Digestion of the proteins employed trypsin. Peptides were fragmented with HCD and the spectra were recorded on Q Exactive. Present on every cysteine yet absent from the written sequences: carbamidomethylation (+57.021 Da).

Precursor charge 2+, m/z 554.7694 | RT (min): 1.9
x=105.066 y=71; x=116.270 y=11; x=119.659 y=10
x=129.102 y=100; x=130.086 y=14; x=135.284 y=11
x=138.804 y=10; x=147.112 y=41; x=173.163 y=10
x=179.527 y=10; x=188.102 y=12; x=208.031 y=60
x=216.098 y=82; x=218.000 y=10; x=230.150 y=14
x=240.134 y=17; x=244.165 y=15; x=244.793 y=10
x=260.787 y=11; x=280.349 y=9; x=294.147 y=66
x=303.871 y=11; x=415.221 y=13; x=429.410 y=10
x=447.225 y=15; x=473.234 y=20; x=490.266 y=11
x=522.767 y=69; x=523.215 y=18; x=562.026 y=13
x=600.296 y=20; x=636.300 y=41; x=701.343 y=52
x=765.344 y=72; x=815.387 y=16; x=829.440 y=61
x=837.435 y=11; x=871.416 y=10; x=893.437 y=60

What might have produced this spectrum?
SQKEINDM[+15.9949]K, high

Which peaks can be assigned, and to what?
129.102: y1-H2O+
130.086: y1-NH3+
147.112: y1+
188.102: a2+
216.098: b2+
230.150: y2-CH4SO+
294.147: y2+
415.221: y7-CH4SO++
447.225: y7++
473.234: b4+
522.767: precursor-CH4SO++
523.215: y4+
636.300: y5+
701.343: y6-CH4SO+
765.344: y6+
815.387: b7+
829.440: y7-CH4SO+
893.437: y7+

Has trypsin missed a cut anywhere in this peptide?
The missed-cleavage count is 1, with no cut after K3.

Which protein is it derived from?
Cytoskeleton-associated protein 4 (CKAP4, Q07065), residues 262 to 270.

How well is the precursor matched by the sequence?
The theoretical m/z is 554.7688, which gives an error of +1.1 ppm.

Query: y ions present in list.
y1, y2, y4, y5, y6 and y7.